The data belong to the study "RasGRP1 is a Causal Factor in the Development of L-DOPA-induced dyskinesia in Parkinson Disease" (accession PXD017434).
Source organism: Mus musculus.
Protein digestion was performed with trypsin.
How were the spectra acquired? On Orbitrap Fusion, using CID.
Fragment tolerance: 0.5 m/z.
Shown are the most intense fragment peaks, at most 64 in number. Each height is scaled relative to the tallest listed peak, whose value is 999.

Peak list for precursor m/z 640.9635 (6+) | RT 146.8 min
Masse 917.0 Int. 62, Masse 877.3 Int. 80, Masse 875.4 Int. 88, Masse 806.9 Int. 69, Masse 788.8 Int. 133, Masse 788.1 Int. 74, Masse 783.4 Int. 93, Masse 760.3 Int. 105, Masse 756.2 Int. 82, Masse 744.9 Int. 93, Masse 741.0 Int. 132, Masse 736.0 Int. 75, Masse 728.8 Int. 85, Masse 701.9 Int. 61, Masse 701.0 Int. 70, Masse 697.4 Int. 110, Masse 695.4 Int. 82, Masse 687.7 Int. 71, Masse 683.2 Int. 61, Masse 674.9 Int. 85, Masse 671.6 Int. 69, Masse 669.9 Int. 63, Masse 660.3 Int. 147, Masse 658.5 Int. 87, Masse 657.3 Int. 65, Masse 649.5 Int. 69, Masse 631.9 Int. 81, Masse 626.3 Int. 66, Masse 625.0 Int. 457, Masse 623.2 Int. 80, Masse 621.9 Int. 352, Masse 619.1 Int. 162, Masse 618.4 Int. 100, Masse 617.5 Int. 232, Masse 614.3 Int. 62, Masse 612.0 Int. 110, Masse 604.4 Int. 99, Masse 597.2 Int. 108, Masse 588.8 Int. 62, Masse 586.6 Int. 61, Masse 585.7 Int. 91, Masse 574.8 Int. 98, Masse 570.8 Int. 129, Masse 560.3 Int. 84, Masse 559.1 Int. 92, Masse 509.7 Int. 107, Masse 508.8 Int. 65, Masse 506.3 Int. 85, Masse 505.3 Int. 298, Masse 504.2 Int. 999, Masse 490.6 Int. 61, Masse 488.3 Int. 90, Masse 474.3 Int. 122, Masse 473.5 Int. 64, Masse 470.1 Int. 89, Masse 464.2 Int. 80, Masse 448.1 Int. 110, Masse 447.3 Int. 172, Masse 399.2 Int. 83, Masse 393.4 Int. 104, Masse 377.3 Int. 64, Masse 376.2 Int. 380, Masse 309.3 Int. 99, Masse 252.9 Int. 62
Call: [+42.0106]-AESSAATQS[+79.9663]PSVSSSSSGAEPSALGGGGGSPGAC[+57.0215]PALGAK[+229.1629] (30%); else [+42.0106]-AESSAATQSPS[+79.9663]VSSSSSGAEPSALGGGGGSPGAC[+57.0215]PALGAK[+229.1629] (15%); else [+42.0106]-AESSAATQSPSVSSSSSGAEPSALGGGGGS[+79.9663]PGAC[+57.0215]PALGAK[+229.1629] (15%); else [+42.0106]-AESSAATQSPSVSS[+79.9663]SSSGAEPSALGGGGGSPGAC[+57.0215]PALGAK[+229.1629] (5%)
Annotation under the best match: 309.3 -> y4(2+) | 376.2 -> y1 | 377.3 -> y1 isotope | 393.4 -> y6(2+) | 399.2 -> b4-18 | 447.3 -> y2 | 470.1 -> b5-18 | 473.5 -> y7(2+) | 488.3 -> b5 | 504.2 -> y3 | 505.3 -> y3 isotope | 508.8 -> y8(2+) | 559.1 -> b6 | 617.5 -> y4 | 618.4 -> y4 isotope | 625.0 -> parent-98(6+) | 660.3 -> b7 | 917.0 -> b20-98(2+)